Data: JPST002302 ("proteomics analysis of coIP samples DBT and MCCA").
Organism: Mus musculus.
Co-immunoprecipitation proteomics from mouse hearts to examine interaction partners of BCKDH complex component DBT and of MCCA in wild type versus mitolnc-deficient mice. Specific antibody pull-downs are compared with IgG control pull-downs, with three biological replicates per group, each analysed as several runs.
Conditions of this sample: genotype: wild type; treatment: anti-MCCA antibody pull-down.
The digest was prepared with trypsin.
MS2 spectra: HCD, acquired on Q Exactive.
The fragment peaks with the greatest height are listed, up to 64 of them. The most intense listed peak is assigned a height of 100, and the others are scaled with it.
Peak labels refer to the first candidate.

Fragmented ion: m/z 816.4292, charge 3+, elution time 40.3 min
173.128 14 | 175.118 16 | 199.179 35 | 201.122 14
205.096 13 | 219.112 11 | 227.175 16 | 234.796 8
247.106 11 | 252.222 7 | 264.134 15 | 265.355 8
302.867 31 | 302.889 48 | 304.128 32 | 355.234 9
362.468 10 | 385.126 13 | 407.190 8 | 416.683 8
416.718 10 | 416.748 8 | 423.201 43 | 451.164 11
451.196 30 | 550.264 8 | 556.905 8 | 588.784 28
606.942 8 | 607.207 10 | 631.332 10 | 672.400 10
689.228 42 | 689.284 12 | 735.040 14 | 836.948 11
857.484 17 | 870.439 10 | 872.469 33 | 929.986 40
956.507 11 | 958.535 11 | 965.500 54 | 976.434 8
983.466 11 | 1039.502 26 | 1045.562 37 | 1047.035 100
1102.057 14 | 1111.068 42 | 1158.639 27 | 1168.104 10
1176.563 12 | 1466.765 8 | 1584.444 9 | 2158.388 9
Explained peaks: 173.128 -> int LS-28, 175.118 -> y1, 199.179 -> a2, 201.122 -> int LS, 227.175 -> b2, 355.234 -> b3, 588.784 -> b10^2+, 672.400 -> y6, 836.948 -> y15^2+, 857.484 -> y8, 872.469 -> y16^2+, 929.986 -> y17^2+, 956.507 -> y18-18^2+, 958.535 -> y9, 965.500 -> y18^2+, 1039.502 -> b9, 1045.562 -> y10, 1047.035 -> y19^2+, 1102.057 -> y20-18^2+, 1111.068 -> y20^2+, 1158.639 -> y11, 1176.563 -> b10
Best match: LLQYADALEHLLSTGQGVVLER and a sodium ion in place of a proton (+21.982 Da), position not fixed by the fragments
Est. probability: 90%
Precursor neutral mass: 2446.266 Da